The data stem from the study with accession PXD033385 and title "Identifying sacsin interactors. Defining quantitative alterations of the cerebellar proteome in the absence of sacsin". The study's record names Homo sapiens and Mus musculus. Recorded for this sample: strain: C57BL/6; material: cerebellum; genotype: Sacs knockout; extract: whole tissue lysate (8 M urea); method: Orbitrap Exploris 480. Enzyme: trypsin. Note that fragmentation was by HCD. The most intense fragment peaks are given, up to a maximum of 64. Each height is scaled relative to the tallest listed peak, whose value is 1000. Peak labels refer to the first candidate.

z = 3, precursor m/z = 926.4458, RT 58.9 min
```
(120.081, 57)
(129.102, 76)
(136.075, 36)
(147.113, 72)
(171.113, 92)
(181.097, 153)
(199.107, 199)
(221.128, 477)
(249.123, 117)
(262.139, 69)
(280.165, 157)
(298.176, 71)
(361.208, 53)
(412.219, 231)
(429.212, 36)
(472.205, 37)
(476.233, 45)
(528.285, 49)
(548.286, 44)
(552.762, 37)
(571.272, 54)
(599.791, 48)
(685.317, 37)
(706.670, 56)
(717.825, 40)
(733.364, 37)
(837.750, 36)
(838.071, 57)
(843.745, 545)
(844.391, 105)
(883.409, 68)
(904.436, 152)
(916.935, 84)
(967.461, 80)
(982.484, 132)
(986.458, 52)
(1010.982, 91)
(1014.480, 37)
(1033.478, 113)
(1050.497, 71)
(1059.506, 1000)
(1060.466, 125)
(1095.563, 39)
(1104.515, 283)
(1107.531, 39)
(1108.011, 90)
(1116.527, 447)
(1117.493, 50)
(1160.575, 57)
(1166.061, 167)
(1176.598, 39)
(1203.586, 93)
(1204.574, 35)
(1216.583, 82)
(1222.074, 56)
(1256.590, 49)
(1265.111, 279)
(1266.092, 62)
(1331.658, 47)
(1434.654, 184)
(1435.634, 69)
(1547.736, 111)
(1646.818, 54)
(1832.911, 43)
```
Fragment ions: 147.113 y1+, 262.139 y2+, 361.208 y3+, 476.233 y4+, 904.436 y8+, 1033.478 y9+, 1104.515 y10+, 552.762 y10++, 1203.586 y11+, 1434.654 y13+, 717.825 y13++, 1547.736 y14+, 1646.818 y15+, 916.935 y17++, 967.461 y18++, 1010.982 y19++, 1059.506 y20++, 1116.527 y21++, 1166.061 y22++, 1216.583 y23++, 1265.111 y24++, 843.745 y24+++, 249.123 b2+, 129.102 y1-H2O+, 1050.497 y20-H2O++, 1108.011 y21-NH3++, 1256.590 y24-NH3++, 429.212 b4-H2O+, 528.285 b5-H2O+, 221.128 a2+, 171.113 int(VA), 181.097 int(PT-H2O), 199.107 int(PT), 280.165 int(PTV-H2O), 298.176 int(PTV), 412.219 int(PTVN), 472.205 int(PSTGE), 571.272 int(PSTGEV), 120.081 immonium F
Top candidate: TFPTVNPSTGEVICQVAEGNKEDVDK
Match confidence: confident, 99%
PTMs: none
Mass error: -2.5 ppm
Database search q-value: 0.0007
Source protein: Aldehyde dehydrogenase, mitochondrial (Aldh2, P47738)
Protein positions: 55-80
Measured neutral mass: 2776.316 Da
Residues the ladder does not order: T1-F2, G10-E11, C14-Q15, G19-E22